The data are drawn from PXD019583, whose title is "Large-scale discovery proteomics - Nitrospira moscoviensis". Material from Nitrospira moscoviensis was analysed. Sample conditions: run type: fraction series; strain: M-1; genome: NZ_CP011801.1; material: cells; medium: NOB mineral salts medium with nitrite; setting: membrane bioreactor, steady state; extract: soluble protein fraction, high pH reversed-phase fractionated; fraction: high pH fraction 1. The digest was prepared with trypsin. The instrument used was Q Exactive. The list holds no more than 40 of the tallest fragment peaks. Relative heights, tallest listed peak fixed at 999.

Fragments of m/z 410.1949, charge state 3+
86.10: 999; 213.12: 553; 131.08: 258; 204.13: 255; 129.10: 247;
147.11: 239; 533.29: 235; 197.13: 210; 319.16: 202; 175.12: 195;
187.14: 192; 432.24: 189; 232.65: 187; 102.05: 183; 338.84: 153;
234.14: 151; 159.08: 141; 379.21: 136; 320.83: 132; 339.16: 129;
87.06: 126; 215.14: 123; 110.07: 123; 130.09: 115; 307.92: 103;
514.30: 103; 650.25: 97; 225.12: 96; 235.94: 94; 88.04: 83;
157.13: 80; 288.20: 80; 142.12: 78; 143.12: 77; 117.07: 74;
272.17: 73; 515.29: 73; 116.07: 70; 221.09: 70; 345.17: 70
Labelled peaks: 147.11 y1+; 234.14 y2+; 650.25 y6+; 379.21 b4+; 129.10 y1-H2O+; 130.09 y1-NH3+; 345.17 y3-H2O+; 157.13 a2+; 86.10 L/I immonium; 88.04 D immonium; 102.05 E immonium; 110.07 H immonium
ID: ALHGISGDDESK
Certainty: 0.90
Modified residues: none
Calculated monoisotopic mass: 1227.5731 Da
Backbone bonds with an ion: 4 of 11
Source protein: Rubrerythrin diiron-binding domain-containing protein (NITMOv2_0701, A0A0K2G951)
Protein's organism: Nitrospira moscoviensis
Precursor neutral mass: 1227.563 Da